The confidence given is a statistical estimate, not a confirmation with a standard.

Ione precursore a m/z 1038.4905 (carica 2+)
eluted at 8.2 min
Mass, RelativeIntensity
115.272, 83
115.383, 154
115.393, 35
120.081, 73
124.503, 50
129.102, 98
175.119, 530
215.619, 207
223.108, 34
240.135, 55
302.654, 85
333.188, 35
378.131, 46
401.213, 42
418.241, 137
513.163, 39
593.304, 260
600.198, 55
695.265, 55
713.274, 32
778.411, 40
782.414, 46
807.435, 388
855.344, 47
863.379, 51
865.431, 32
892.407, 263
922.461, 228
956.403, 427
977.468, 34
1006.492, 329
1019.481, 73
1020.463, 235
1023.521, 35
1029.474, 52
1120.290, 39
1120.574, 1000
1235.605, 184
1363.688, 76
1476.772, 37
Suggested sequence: SYM(ox)DSLKDPGTSGKPYSAR
Assignment confidence: 0.99
Modifications: oxidation on M3
Elemental formula: C88H138N24O32S
Error: +1.7 ppm
Share of listed intensity explained: 63%
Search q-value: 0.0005
Source protein: Fructose-1,6-bisphosphatase, chloroplastic (LOC100840857, A0A2K2DTT5)
Residues: 362-380
Neutral mass: 2074.966 Da
Order not shown by the fragments: S1-D4, G10-S12, G13-K14, P15-Y16, S17-A18
What each peak is: [(175.119, "y1"), (223.108, "a2"), (333.188, "y3"), (513.163, "b4"), (593.304, "y5"), (600.198, "b5"), (695.265, "b6-H2O"), (713.274, "b6"), (778.411, "y7"), (782.414, "y15 2+"), (863.379, "b16-H2O 2+"), (892.407, "b8-CH4SO"), (956.403, "b8"), (1006.492, "y10-NH3"), (1023.521, "y10"), (1029.474, "prec-H2O 2+"), (1120.574, "y11"), (1235.605, "y12"), (1363.688, "y13"), (1476.772, "y14")]

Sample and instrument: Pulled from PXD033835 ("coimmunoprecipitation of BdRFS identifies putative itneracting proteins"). Material from Brachypodium distachyon was analysed. Sample conditions: material: leaf; health: healthy; extract: co-immunoprecipitation eluate, in-gel trypsin digest. Digestion enzyme: trypsin. Instrument: Q Exactive HF, HCD.